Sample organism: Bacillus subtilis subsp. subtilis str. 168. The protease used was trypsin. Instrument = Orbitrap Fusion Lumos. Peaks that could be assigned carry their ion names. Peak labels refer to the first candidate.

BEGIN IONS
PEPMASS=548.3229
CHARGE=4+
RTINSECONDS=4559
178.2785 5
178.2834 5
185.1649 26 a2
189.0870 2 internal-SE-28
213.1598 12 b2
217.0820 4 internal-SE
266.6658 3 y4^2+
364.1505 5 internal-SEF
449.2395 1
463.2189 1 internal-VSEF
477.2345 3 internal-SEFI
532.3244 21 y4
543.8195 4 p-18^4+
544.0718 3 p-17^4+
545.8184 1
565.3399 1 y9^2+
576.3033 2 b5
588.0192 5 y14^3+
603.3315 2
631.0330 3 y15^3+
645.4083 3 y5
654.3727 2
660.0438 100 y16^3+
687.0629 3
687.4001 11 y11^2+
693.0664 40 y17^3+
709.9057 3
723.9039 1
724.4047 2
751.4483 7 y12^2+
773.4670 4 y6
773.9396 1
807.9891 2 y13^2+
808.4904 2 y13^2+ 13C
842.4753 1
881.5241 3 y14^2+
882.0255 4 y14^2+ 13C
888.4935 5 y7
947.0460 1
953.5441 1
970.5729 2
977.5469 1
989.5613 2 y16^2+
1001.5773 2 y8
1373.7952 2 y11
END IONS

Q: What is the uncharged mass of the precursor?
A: 2189.262 Da; that is (m/z − 1.00728) times 4.

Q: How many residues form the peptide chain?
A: Number of residues: 18.

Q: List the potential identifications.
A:
  IVSEFIKPFKIDQLPLFR [almost certain]

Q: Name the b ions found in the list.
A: b2 and b5.

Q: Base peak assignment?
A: The peak at m/z 660.0438 is the ion y16^3+, which here means the last 16 residues (SEFIKPFKIDQLPLFR), charge 3+.

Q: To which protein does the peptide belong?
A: Surfactin synthase subunit 1 (srfAA, P27206), residues 2190 to 2207.